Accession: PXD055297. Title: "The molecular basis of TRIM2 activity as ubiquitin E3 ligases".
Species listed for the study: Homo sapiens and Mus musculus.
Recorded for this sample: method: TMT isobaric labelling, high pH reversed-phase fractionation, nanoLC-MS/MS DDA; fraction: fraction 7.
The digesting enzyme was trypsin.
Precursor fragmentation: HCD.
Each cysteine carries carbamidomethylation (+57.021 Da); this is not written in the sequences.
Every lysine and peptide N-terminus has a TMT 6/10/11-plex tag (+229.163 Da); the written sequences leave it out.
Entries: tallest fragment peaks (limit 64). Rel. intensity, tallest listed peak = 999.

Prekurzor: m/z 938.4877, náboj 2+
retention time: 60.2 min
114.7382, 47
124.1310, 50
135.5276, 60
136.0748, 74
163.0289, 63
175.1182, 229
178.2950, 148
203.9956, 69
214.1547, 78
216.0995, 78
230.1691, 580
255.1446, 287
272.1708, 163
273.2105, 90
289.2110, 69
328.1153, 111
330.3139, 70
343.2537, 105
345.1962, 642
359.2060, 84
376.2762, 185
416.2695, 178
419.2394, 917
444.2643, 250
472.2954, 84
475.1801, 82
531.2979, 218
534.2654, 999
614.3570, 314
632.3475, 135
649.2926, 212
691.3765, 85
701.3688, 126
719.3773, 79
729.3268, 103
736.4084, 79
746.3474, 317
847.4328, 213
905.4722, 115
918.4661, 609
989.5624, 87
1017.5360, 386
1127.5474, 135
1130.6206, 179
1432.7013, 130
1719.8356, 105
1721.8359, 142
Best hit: DVSTSQAVLPDDFPR
Assignment confidence: firm
Modified residues: only the fixed ones
Error: +1.7 ppm
Explained intensity: 75%
Bonds covered: 14 of 14
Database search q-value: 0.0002
Taxon: Mus musculus
Observed mass: 1874.961 Da
Order not fixed by the main ion series: none
Fragment annotation:
175.12: y1
216.10: int(SQ)
230.17: cleaved tag
255.14: y2-NH3
272.17: y2
328.12: int(PDD)
345.20: b1
416.27: a2
419.24: y3
444.26: b2
475.18: int(PDDF)
531.30: b3
534.27: y4
632.35: b4
649.29: y5
691.38: a5
701.37: b5-H2O
719.38: b5
746.35: y6
847.43: b6
918.47: b7
1017.54: b8
1130.62: b9
1432.70: y13